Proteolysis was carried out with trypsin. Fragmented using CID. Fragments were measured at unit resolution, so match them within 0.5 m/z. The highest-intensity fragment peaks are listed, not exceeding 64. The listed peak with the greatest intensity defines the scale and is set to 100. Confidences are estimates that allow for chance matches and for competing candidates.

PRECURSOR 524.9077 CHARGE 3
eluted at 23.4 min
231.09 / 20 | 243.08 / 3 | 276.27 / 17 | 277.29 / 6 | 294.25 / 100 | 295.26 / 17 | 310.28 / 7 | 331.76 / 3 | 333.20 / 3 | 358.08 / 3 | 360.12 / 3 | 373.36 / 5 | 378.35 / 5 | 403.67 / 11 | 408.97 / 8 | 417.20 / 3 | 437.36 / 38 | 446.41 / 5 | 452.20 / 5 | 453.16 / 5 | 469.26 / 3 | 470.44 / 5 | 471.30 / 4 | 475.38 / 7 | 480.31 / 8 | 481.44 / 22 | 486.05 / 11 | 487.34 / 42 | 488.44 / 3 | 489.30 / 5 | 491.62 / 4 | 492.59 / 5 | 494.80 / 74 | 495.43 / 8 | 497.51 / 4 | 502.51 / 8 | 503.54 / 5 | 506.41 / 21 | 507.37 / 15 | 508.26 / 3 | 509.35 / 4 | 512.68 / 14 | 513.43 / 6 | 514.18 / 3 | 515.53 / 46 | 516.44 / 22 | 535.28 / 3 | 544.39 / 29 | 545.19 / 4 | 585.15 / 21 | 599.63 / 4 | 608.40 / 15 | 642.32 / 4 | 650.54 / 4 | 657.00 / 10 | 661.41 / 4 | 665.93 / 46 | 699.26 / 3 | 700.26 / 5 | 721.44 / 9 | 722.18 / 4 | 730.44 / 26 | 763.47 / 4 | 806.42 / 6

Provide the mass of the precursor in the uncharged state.
Take the m/z, subtract 1.00728, multiply what remains by 3, and you get 1571.701 Da.

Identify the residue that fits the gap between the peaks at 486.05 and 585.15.
For a gap of 99.10, the match is valine (V), with residue mass 99.07.

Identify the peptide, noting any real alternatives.
[+42.0106]-AEDQVDGPGM[+15.9949]SRPR
Estimated confidence: very strong, 99%

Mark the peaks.
b2+ 243.08
b3+ 358.08
y8++ 437.36
b4+ 486.05
y13+++ 487.34
y9++ 494.80
y4+ 515.53
y10++ 544.39
b5+ 585.15
y11++ 608.40
y12++ 665.93
b6+ 700.26
y13-H2O++ 721.44
y13++ 730.44

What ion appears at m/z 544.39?
m/z 544.39 is labelled y10++, which refers to the last 10 residues (VDGPGMSRPR), charge 2+.

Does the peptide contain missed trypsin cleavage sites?
No site was missed.